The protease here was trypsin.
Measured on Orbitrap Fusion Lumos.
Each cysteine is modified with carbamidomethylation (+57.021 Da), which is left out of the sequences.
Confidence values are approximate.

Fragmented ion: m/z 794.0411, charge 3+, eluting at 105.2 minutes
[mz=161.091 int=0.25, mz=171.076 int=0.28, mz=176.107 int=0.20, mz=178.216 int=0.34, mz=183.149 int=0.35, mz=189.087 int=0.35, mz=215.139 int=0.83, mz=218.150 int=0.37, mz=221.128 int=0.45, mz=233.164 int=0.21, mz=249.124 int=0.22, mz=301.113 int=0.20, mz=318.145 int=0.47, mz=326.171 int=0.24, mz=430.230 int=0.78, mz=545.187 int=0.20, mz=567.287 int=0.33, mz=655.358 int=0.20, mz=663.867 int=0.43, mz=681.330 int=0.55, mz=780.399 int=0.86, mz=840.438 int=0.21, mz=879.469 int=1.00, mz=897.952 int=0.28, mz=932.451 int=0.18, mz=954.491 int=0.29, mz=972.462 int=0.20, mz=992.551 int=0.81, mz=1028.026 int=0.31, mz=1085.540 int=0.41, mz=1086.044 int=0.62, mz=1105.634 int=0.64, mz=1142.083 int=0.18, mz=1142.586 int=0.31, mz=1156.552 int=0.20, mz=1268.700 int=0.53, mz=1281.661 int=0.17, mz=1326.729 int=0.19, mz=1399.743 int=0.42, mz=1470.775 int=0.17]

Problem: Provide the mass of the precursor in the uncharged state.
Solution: 2379.101 Da, calculated as (m/z − 1.00728) × 3.

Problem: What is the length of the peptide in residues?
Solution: 21 amino acid residues.

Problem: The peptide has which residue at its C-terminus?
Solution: The residue is lysine (K).

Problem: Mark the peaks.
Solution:
y8	879.469
y7	780.399
y9	992.551
y4	430.230
y10	1105.634
y6	681.330
y11	1268.700
b3-H2O	318.145
int(TF-CO)	221.128
y12	1399.743
y2	218.150
b2	189.087
y5	567.287
b2-H2O	171.076
a2	161.091
int(TF)	249.124
y17^2	972.462
int(DNA)	301.113
y13	1470.775

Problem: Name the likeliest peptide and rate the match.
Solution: STFTDEDNAMYLLVVNHPDAK [99%]

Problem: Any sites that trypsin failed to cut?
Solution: None present.